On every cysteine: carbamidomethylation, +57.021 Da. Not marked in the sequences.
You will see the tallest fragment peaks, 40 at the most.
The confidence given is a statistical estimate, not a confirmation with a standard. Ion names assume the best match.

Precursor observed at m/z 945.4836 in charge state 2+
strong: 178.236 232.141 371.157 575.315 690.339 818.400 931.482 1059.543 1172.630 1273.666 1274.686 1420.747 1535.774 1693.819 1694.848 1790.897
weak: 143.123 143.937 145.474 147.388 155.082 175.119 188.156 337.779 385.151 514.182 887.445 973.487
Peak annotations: int(PG) (155.082), y1 (175.119), y2 (232.141), int(PGTD) (371.157), y5 (575.315), y6 (690.339), y7 (818.400), y16-NH3 2+ (887.445), y8 (931.482), y9 (1059.543), y10 (1172.630), y11 (1273.666), y12 (1420.747), y13 (1535.774), y15 (1693.819), y16 (1790.897)
Peptide: VPGTDFTLQLQDTLEGR - very high
PTMs: none
Elemental formula: C82H132N22O29
Calculated monoisotopic mass: 1888.9531 Da
Share of listed intensity explained: 84%
Observed mass: 1888.953 Da

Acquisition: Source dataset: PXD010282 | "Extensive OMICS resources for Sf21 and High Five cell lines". The study's record names Spodoptera frugiperda and Trichoplusia ni. The sample: strain: High Five; material: cells; extract: tryptic peptides, high pH reversed-phase prefractionated; method: MaxQuant Andromeda peak list, HCD FTMS. The digesting enzyme was trypsin. The software merged each recognised isotope cluster into one peak at charge 1.